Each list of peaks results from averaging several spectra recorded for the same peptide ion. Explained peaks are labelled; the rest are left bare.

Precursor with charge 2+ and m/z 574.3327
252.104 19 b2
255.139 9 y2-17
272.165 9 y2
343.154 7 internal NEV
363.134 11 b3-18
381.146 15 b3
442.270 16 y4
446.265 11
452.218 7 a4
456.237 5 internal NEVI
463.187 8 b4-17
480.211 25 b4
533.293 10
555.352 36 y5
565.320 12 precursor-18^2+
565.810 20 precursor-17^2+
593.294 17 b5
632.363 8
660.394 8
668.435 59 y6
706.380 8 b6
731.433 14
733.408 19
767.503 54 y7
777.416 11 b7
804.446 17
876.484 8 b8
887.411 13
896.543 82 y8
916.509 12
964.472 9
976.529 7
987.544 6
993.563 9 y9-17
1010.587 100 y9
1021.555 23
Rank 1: HNEVILAVPR - very strong
PTMs: none | Elemental formula: C51H86N16O14 | Calculated mass: 1146.6509 Da | Intensity explained: 78% | Residues the ladder does not order: P9-R10

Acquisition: Sample organism: Zea mays. Fragmentation type: CID.